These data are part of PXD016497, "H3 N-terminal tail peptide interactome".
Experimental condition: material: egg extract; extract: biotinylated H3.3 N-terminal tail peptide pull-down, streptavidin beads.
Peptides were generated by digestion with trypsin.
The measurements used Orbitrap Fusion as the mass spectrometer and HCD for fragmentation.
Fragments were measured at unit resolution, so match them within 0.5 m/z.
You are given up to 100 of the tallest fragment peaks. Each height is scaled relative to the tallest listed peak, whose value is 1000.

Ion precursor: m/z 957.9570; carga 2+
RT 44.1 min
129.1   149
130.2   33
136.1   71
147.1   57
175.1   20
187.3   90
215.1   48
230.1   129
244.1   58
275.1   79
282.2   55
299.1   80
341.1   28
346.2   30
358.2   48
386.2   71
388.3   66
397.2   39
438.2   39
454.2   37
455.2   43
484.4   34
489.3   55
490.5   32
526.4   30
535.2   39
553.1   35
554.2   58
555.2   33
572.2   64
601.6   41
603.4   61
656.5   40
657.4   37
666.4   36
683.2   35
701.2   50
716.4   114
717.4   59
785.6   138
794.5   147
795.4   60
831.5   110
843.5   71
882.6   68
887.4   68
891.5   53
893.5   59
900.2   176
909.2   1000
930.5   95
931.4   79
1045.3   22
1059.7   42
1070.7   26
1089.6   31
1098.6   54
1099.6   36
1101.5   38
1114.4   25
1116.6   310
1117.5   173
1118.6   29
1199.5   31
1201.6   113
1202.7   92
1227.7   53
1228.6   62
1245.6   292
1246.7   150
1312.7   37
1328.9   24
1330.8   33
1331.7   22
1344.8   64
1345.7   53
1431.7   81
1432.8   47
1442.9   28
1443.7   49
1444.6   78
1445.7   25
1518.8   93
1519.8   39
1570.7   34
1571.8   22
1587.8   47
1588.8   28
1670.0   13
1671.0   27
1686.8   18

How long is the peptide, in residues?
17 residues in total.

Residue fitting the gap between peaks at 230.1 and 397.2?
Difference 167.1, in line with serine (S) with phosphorylation (residue mass 167.0).

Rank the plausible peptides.
TQS(+79.97)SSVEGEVDLNTLKK (95%)

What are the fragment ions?
909.2  parent-H3PO4++
1116.6  y_10+
1245.6  y_11+
1117.5  y_10+ isotope
1246.7  y_11+ isotope
129.1  y_1-H2O+
794.5  y_15-H3PO4++
230.1  b_2+
716.4  y_6+
831.5  y_7+
930.5  y_8+
1518.8  y_14+
1431.7  y_13+
299.1  b_3-H3PO4+
275.1  y_2+
386.2  b_4-H3PO4+
843.5  y_15++
887.4  b_9-H3PO4+
388.3  y_3+
572.2  b_6-H3PO4+
1344.8  y_12+
1228.6  y_11-NH3+
603.4  y_5+
717.4  y_6+ isotope
554.2  b_5-NH3+
147.1  y_1+
489.3  y_4+
1098.6  y_10-H2O+
1345.7  y_12+ isotope
1227.7  y_11-H2O+
701.2  b_7-H3PO4+
1587.8  y_15-H3PO4+
1432.8  y_13+ isotope
1059.7  y_9+
397.2  b_3+
1519.8  y_14+ isotope
1101.5  b_11-H3PO4+
553.1  b_5-H2O+
1199.5  b_11+
1588.8  y_15-H3PO4+ isotope